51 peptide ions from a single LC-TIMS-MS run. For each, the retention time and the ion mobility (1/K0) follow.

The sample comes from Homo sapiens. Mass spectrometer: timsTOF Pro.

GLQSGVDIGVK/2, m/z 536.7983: 42.8 min, 1/K0 0.870
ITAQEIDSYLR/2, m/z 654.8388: 63.1 min, 1/K0 0.965
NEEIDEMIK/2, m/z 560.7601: 44.8 min, 1/K0 0.892
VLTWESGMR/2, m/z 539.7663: 46.9 min, 1/K0 0.846
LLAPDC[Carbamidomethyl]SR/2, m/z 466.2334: 26.3 min, 1/K0 0.816
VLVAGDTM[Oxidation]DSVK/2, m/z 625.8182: 33.2 min, 1/K0 0.965
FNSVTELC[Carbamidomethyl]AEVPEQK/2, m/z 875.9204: 55.5 min, 1/K0 1.084
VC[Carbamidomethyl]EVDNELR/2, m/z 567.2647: 30.5 min, 1/K0 0.905
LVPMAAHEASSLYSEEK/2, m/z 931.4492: 47.4 min, 1/K0 1.198
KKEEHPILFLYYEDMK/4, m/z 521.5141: 60.0 min, 1/K0 0.859
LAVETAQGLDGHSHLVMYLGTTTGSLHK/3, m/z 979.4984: 61.6 min, 1/K0 1.222
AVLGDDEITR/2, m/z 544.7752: 38.5 min, 1/K0 0.877
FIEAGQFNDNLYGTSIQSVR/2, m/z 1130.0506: 71.2 min, 1/K0 1.231
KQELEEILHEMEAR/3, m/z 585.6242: 63.7 min, 1/K0 0.862
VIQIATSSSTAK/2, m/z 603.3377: 30.5 min, 1/K0 0.947
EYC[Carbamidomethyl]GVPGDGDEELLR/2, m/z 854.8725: 55.1 min, 1/K0 1.072
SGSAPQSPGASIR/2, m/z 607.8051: 24.2 min, 1/K0 0.898
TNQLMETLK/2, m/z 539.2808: 41.6 min, 1/K0 0.882
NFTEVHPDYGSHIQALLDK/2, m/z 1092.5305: 60.5 min, 1/K0 1.274
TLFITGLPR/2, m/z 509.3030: 65.9 min, 1/K0 0.884
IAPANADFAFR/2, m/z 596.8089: 53.2 min, 1/K0 0.902
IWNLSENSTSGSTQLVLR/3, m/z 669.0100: 69.6 min, 1/K0 0.968
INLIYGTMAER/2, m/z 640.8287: 58.5 min, 1/K0 0.946
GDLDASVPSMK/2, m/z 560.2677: 43.3 min, 1/K0 0.880
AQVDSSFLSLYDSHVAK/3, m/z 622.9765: 64.2 min, 1/K0 0.925
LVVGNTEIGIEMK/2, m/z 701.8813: 64.9 min, 1/K0 1.000
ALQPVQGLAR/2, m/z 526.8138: 39.1 min, 1/K0 0.856
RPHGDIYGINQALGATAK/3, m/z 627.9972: 42.1 min, 1/K0 0.850
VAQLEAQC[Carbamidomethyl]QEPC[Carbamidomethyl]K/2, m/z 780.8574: 28.7 min, 1/K0 1.015
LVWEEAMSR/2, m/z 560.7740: 52.6 min, 1/K0 0.870
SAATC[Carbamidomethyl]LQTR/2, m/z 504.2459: 18.4 min, 1/K0 0.840
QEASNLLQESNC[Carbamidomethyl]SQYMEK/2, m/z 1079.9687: 49.1 min, 1/K0 1.192
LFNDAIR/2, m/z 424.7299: 40.2 min, 1/K0 0.792
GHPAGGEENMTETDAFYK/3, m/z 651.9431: 38.8 min, 1/K0 0.837
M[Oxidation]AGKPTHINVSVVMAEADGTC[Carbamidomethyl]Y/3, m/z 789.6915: 59.5 min, 1/K0 0.924
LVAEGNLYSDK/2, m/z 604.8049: 37.1 min, 1/K0 0.924
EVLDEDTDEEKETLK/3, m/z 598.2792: 37.2 min, 1/K0 0.885
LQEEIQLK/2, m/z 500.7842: 39.2 min, 1/K0 0.852
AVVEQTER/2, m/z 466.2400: 13.4 min, 1/K0 0.806
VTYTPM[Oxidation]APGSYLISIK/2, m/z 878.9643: 70.6 min, 1/K0 1.119
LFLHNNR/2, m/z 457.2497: 19.4 min, 1/K0 0.838
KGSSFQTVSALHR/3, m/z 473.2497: 26.3 min, 1/K0 0.799
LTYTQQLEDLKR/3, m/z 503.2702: 45.3 min, 1/K0 0.800
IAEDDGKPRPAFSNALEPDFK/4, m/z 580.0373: 52.0 min, 1/K0 0.902
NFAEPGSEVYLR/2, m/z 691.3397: 52.3 min, 1/K0 0.963
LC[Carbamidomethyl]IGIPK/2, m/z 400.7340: 48.5 min, 1/K0 0.778
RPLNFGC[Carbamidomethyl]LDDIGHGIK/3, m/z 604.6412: 56.6 min, 1/K0 0.895
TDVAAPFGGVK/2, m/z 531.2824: 44.9 min, 1/K0 0.847
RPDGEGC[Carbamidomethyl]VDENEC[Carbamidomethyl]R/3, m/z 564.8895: 18.2 min, 1/K0 0.788
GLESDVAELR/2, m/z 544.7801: 48.3 min, 1/K0 0.885
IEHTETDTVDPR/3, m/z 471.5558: 22.4 min, 1/K0 0.770